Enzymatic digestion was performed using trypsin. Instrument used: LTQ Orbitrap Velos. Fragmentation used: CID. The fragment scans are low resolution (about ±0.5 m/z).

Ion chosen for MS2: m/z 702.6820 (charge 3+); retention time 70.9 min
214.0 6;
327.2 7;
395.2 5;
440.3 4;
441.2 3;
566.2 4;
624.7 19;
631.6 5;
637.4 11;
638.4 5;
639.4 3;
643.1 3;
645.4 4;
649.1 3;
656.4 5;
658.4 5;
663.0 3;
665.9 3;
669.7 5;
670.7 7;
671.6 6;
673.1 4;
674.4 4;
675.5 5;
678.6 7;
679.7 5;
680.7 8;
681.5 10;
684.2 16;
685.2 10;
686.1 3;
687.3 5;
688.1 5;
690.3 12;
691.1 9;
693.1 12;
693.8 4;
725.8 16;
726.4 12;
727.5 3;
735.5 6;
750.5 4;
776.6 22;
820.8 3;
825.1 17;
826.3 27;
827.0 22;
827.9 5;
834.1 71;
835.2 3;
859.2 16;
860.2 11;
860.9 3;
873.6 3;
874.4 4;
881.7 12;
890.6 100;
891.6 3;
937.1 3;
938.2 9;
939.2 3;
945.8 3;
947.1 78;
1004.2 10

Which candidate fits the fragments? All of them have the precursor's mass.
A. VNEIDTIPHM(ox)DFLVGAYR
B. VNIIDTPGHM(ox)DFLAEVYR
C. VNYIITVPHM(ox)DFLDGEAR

Option: B; peptide: VNIIDTPGHM(ox)DFLAEVYR. Per candidate, the matched b and y ions number 7 for A, 17 for B and 3 for C.

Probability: 90%
Could also be: VNIIDTP(ox)GHMDFLAEVYR - 5%
Annotated peaks under the best match: 566.2 (y4) | 637.4 (y5) | 750.5 (y6) | 725.8 (y12++) | 776.6 (y13++) | 834.1 (y14++) | 890.6 (y15++) | 947.1 (y16++) | 1004.2 (y17++) | 214.0 (b2) | 327.2 (b3) | 440.3 (b4) | 656.4 (b6) | 825.1 (y14-H2O++) | 826.3 (b15-H2O++)